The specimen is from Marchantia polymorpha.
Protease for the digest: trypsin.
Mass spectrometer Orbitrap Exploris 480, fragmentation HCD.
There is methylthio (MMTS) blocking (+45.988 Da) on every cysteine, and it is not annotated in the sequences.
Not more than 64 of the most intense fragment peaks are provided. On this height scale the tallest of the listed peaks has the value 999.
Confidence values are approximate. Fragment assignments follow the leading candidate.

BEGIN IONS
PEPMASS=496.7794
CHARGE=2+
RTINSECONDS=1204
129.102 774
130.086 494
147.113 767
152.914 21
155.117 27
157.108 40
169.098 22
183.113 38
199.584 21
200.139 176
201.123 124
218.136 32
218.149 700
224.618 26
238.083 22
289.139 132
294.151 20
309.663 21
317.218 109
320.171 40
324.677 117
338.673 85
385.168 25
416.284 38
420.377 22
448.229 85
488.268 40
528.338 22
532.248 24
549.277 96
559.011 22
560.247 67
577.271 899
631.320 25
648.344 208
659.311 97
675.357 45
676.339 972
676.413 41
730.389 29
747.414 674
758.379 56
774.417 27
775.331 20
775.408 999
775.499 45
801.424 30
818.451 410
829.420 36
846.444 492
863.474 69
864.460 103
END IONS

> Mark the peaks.
y1 +K at 147.113 | y2 +A at 218.149 | y3 +V at 317.218 | y4 +V at 416.284 | b2 +RY at 320.171 | b3 +Q at 448.229 | b4 +E at 577.271 | b4++ at 289.139 | b5 +V at 676.339 | b5++ at 338.673 | b6 +V at 775.408 | b7 +A at 846.444 | y1-H2O at 129.102 | y1-NH3 at 130.086 | y2-H2O at 200.139 | y2-NH3 at 201.123 | b4-NH3 at 560.247 | b5-NH3 at 659.311 | b6-NH3 at 758.379 | b7-NH3 at 829.420 | a4 at 549.277 | a5 at 648.344 | a6 at 747.414 | a7 at 818.451 | prec-NH3++ at 488.268

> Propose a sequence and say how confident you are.
RYQEVVAK - very strong, 99%

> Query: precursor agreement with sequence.
Error in ppm: -0.8 (calculated m/z 496.7798).

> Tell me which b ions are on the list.
b2, b3, b4, b5, b6 and b7.

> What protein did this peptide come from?
Uncharacterized protein (Mp_1g20920, A0AAF6ASG5), residues 920 to 927; number of other genes with the same peptide: 1.

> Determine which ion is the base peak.
m/z 775.408 represents b6, namely the first 6 residues (RYQEVV), charge 1+.